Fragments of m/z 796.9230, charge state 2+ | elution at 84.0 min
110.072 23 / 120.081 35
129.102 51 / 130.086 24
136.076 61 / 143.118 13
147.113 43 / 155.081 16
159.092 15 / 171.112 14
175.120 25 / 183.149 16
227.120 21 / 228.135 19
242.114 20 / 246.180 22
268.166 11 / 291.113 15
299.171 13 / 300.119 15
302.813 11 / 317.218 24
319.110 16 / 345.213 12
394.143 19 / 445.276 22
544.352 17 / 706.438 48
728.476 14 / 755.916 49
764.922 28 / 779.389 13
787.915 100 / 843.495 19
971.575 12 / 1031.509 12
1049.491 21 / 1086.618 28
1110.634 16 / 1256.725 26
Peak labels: 120.081 is imm F, 129.102 is y1-H2O, 130.086 is y1-NH3, 143.118 is GI-CO internal, 147.113 is y1, 171.112 is GI internal, 228.135 is VQ internal, 246.180 is y2, 299.171 is VQA internal, 317.218 is y3, 319.110 is b2-H2O, 394.143 is b3, 445.276 is y4, 544.352 is y5, 728.476 is y7, 764.922 is prec-CH4SO++, 787.915 is prec-H2O++, 843.495 is y8, 971.575 is y9, 1049.491 is b9, 1086.618 is y10, 1256.725 is y12
Putative IDs:
  (ac)-M(ox)FGIDKDAIVQAVK [good, 85%]
Elemental formula: C71H117N17O22S
Monoisotopic mass: 1591.8280 Da
Precursor mass error: +2.2 ppm
Matched intensity: 59%
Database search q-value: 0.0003
Species: Mus musculus
Measured neutral mass: 1591.831 Da
Order not shown by the fragments: M1-F2, A8-I9

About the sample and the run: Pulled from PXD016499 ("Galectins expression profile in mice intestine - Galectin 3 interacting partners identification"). This one is from Mus musculus. Experimental condition: strain: C57BL/6; material: jejunum enterocytes. The enzyme used for digestion was trypsin. The fragments were produced by HCD.